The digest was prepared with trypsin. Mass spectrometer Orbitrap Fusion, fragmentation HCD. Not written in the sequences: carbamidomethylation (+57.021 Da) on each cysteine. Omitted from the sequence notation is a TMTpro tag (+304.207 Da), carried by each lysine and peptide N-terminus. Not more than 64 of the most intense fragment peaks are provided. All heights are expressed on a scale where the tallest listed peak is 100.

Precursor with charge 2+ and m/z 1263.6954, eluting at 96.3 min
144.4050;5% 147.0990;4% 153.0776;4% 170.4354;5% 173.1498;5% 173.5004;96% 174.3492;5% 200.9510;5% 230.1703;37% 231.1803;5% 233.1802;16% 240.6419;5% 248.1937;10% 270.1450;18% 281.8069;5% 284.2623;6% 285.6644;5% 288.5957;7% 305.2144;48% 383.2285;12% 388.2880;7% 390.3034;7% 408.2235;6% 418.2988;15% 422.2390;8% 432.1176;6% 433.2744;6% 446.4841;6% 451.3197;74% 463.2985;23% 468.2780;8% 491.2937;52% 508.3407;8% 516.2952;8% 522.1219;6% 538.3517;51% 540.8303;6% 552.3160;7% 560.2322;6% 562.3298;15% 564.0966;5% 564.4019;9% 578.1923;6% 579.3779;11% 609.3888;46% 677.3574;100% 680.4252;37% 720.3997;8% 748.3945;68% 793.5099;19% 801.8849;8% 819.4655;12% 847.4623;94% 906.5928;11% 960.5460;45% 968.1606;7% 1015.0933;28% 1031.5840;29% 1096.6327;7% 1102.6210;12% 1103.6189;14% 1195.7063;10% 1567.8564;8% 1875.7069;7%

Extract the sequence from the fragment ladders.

The precursor ion at m/z 1263.6954 carries charge 2+, so its neutral mass is 2525.376 Da.

y series, read from the C-terminus, beginning at water plus a proton (19.018):
y1 451.3197: +432.3019 = K(+304.21)
y2 538.3517: +87.0320 = S
y3 609.3888: +71.0371 = A
y4 680.4252: +71.0364 = A
y5 793.5099: +113.0847 = L/I
y6 906.5928: +113.0829 = L/I
y(n) 1195.7063: +289.1135 = a gap, left open
Final y -> MH+: 1330.68 = a gap, left open

The b series goes from the N-terminus, and its starting value is a proton (1.007):
b1 491.2937: +490.2864 = W with the terminal +304.21
b2 562.3298: +71.0361 = A
b3 677.3574: +115.0276 = D
b4 748.3945: +71.0371 = A
b5 847.4623: +99.0678 = V
b6 960.5460: +113.0837 = L/I
b7 1031.5840: +71.0380 = A
b8 1102.6210: +71.0370 = A

Between the cleavages of b 1102.6210 and y 1195.7063, by the precursor mass: 229.06 = a mass that would fit D + N

Reading, N- to C-terminus: WADAVLAA[gap 229.06][gap 289.1135]LLAASK (unresolved stretches are given as masses). I and L are not distinguished.

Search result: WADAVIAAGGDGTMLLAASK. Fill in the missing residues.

229.06 = GGD (calculated 229.070)
289.1135 = GTM (calculated 289.110)
Total: 2525.381 Da calculated, 2525.376 Da from the precursor.

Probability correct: 99%
Fragment annotation:
tag ion 305.2144
y1+ 451.3197
a1+ 463.2985
b1+ 491.2937
y2+ 538.3517
b2+ 562.3298
y3+ 609.3888
b3+ 677.3574
y4+ 680.4252
a4+ 720.3997
b4+ 748.3945
y5+ 793.5099
a5+ 819.4655
b5+ 847.4623
y6+ 906.5928
b6+ 960.5460
b7+ 1031.5840
b8+ 1102.6210
b8+ isotope 1103.6189
y9+ 1195.7063